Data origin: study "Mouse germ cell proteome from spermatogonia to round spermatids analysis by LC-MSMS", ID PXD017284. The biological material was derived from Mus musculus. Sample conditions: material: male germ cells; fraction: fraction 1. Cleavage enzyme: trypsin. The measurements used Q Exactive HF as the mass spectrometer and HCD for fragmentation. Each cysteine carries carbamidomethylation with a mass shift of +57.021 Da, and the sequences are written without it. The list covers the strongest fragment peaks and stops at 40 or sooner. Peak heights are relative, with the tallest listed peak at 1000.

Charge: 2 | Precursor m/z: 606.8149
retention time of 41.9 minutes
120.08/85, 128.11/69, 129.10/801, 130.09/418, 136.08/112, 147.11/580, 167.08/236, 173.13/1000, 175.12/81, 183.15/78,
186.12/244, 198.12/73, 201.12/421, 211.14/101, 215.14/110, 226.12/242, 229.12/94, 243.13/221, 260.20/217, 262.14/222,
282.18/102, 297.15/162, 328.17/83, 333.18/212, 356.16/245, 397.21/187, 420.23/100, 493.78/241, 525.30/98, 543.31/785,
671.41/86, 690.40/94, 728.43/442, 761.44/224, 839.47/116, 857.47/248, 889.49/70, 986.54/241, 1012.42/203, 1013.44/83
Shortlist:
1) (-17.03)-QMLEGKPLADK: 99%
Modifications: cyclisation to pyroglutamate on the N-terminus
Calculated monoisotopic mass: 1211.6220 Da
Matched intensity: 49%
Bond coverage: 7 of 10
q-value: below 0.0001
Source protein: ATPase WRNIP1 (Wrnip1, Q91XU0)
Location: 215-225
Protein's organism: Mus musculus
Neutral mass: 1211.615 Da
Labelled peaks:
129.10: y_1-H2O
130.09: y_1-NH3
147.11: y_1
262.14: y_2
282.18: int(PLA)
328.17: a_3
333.18: y_3
356.16: b_3
397.21: int(PLAD)
420.23: y_8-H2O++
525.30: y_5-H2O
543.31: y_5
671.41: y_6
728.43: y_7
857.47: y_8